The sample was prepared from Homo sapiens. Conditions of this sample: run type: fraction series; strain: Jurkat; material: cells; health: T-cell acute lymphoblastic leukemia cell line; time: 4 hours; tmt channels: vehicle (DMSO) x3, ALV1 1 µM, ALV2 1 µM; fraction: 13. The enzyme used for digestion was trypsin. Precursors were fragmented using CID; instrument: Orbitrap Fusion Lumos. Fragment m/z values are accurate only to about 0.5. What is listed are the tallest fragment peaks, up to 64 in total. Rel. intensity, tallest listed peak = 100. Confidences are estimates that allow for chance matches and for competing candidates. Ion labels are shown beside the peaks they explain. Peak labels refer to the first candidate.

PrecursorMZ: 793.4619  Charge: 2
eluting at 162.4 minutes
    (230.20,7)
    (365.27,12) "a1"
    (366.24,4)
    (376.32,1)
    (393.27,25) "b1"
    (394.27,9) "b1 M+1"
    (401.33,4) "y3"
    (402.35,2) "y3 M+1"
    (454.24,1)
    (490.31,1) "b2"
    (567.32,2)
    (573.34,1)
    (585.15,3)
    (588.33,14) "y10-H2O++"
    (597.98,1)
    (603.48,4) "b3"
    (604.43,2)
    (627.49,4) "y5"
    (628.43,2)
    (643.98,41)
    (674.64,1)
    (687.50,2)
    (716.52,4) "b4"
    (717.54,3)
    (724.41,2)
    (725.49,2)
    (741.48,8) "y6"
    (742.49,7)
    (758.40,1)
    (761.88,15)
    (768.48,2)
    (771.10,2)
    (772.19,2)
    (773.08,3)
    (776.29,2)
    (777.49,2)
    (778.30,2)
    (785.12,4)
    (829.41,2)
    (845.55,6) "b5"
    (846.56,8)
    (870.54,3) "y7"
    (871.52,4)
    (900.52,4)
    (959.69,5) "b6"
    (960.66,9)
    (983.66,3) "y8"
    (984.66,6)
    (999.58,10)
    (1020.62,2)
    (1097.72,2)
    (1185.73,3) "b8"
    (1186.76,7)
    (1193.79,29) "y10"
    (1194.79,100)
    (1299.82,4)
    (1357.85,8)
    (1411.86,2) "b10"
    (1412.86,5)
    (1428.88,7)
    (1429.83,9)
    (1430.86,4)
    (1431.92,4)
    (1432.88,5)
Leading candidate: (tmt)-YPILENPEILR
Posterior probability: 99%
Calculated mass: 1584.9078 Da
Mass error: +0.9 ppm
Species: Homo sapiens
Order taken from the database: P7-E8